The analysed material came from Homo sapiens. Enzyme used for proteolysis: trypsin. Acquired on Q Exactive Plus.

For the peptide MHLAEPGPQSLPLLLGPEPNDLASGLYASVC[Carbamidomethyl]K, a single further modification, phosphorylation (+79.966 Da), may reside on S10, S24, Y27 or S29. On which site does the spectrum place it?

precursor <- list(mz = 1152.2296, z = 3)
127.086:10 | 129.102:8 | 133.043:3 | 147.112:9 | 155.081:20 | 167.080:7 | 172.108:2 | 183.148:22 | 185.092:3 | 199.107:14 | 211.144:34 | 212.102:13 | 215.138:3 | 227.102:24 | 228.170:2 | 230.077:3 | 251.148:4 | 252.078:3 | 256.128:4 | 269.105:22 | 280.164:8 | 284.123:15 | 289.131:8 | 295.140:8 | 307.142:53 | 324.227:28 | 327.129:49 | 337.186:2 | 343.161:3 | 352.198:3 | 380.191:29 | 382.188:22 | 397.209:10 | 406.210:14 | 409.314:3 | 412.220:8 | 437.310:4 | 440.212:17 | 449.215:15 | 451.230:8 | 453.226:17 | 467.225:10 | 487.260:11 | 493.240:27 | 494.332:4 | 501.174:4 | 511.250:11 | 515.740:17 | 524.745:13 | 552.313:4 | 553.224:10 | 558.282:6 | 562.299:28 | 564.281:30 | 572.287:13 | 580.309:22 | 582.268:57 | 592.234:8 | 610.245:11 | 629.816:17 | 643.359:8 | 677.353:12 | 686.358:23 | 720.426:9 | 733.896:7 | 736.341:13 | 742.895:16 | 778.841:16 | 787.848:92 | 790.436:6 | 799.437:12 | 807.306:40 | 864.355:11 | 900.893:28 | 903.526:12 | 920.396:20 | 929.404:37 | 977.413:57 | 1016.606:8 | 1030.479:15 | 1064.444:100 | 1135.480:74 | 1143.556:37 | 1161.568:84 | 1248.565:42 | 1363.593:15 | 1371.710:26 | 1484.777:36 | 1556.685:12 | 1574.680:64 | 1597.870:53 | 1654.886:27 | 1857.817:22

Localized to Y27: MHLAEPGPQSLPLLLGPEPNDLASGLY[Phospho]ASVC[Carbamidomethyl]K. With the modification on Y27 there is a fit to y4 at 493.240 and y5 at 564.281; with it on S29 there is not. Judged by y6 at 807.306 and y8 at 977.413, the fit is to Y27 and not to S24. The ion evidence from y14²⁺ at 787.848, y9 at 1064.444 and b11 at 1161.568 matches a modified Y27 and not a modification on S10.

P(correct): 99%
Annotation: {"y1 +K": 147.11, "y2 +C[Carbamidomethyl]": 307.14, "y3 +V": 406.21, "y4 +S": 493.24, "y5 +A": 564.28, "y6 +Y[Phospho]": 807.31, "y7 +L": 920.40, "y8 +G": 977.41, "y9 +S": 1064.44, "y10 +A": 1135.48, "y11 +L": 1248.57, "y12 +D": 1363.59, "y14 +PN": 1574.68, "y14²⁺": 787.85, "y16²⁺ +PE": 900.89, "y17 +G": 1857.82, "y17²⁺": 929.40, "b2 +MH": 269.11, "b3 +L": 382.19, "b4 +A": 453.23, "b5 +E": 582.27, "b7 +PG": 736.34, "b10²⁺ +PQS": 524.75, "b11 +L": 1161.57, "b12²⁺ +P": 629.82, "b13 +L": 1371.71, "b13²⁺": 686.36, "b14 +L": 1484.78, "b14²⁺": 742.90, "b15 +L": 1597.87, "b15²⁺": 799.44, "b16 +G": 1654.89, "y1-H2O": 129.10, "y2-H2O": 289.13, "y14-H2O": 1556.69, "y14-H2O²⁺": 778.84, "b10-H2O": 1030.48, "b10-H2O²⁺": 515.74, "b11-H2O": 1143.56, "b11-H2O²⁺": 572.29, "b13-H2O²⁺": 677.35, "b14-H2O²⁺": 733.90, "b15-H2O²⁺": 790.44, "internal-PG-CO": 127.09, "internal-PG": 155.08, "internal-LP-CO": 183.15, "internal-EP-CO": 199.11, "internal-LP": 211.14, "internal-PN": 212.10, "internal-EP": 227.10, "internal-ND": 230.08, "internal-HL": 251.15, "internal-EPG": 284.12, "internal-LPL": 324.23, "internal-PND": 327.13, "internal-NDL": 343.16, "internal-PGPQ": 380.19, "internal-LGPE": 397.21, "internal-LPLL": 437.31, "internal-PNDL": 440.21, "internal-HLAE": 451.23, "internal-PGPQS": 467.23, "internal-PLLLG": 494.33, "internal-SGLY[Phospho]": 501.17, "internal-PNDLA": 511.25, "internal-PEPND": 553.22, "internal-PGPQSL": 580.31, "immonium C(cam)": 133.04}